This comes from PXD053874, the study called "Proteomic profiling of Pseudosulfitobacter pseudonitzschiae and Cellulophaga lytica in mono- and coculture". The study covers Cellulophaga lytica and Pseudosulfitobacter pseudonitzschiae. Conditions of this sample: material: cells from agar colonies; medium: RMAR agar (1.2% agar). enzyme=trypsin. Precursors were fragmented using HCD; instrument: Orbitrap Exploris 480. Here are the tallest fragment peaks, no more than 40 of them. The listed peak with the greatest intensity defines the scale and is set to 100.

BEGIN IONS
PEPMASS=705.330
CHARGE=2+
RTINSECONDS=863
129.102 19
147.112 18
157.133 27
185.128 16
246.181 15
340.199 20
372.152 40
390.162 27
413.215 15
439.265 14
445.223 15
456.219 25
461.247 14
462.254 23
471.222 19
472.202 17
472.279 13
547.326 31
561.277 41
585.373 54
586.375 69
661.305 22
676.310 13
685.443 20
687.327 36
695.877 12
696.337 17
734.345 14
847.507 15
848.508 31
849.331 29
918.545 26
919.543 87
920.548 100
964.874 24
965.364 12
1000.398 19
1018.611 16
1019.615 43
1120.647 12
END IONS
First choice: FIRDSDDMPASR
Confidence: 0.60
Other contenders: something unlisted (confidence 0.40)
Matched peaks: 413.215 = y4-NH3, 561.277 = y5, 676.310 = y6, 734.345 = b6
Probable second peptide in the scan: SSNTVAYVPNKVK, 2+, precursor 703.89. Ions: 147.112 = y1, 246.181 = y2, 390.162 = b4, 585.373 = y5, 847.507 = y7, 918.545 = y8